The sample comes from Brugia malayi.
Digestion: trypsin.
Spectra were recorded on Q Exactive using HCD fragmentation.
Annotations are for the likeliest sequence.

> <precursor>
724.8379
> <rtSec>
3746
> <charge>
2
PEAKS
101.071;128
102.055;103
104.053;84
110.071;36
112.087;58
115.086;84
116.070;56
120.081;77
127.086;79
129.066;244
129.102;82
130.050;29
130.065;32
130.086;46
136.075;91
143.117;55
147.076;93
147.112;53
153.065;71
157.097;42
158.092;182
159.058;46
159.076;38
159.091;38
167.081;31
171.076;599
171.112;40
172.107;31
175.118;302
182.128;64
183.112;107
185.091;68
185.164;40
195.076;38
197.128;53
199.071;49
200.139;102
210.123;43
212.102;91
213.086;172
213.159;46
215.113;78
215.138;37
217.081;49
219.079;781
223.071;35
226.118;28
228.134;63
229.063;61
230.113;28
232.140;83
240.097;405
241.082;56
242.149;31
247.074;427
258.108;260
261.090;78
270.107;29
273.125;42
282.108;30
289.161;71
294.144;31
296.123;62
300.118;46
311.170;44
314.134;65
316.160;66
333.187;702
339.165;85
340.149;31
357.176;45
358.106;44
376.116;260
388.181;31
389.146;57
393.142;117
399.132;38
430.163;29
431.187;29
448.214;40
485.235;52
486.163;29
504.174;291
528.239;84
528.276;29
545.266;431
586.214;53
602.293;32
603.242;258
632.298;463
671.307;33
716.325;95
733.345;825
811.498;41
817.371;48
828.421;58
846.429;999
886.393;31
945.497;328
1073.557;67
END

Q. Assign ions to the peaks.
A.
ion	m/z
imm Q	101.07
imm E	102.06
imm M	104.05
imm R-NH3	112.09
internal SP-CO	157.10
y1-NH3	158.09
internal TG	159.08
internal SP-H2O	167.08
y1	175.12
internal SP	185.09
internal VL-CO	185.16
internal LT-H2O	197.13
internal DT-H2O	199.07
internal QV-CO	200.14
internal PD	213.09
internal VL	213.16
y2-NH3	215.11
internal LT	215.14
internal DT	217.08
a2	219.08
internal QV	228.13
b2-H2O	229.06
internal EQ-CO	230.11
y2	232.14
internal EQ-H2O	240.10
b2	247.07
internal EQ	258.11
internal ME	261.09
internal SPD-H2O	282.11
internal PDT-H2O	296.12
internal SPD	300.12
internal PDT	314.13
y3-NH3	316.16
y3	333.19
internal EQV-H2O	339.17
internal EQV	357.18
b3-H2O	358.11
b3	376.12
internal MEQ	389.15
y4-NH3	431.19
y4	448.21
b4-H2O	486.16
b4	504.17
y5-NH3	528.24
y10-H2O++	528.28
y5	545.27
b5-NH3	586.21
b5	603.24
y6	632.30
b6	716.33
y7	733.35
b7	817.37
y8-H2O	828.42
y8	846.43
b8-H2O	886.39
y9	945.50
y10	1073.56

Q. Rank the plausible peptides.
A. DMEQVLTSPDTGR
P(correct): 99%
Close rivals: none close

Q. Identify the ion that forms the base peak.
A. The peak at m/z 846.429 is the ion y8, which here means the last 8 residues (LTSPDTGR), charge 1+.

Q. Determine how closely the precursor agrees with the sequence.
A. Expected m/z 724.8379; deviation 0.0 ppm.

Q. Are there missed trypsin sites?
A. None were missed.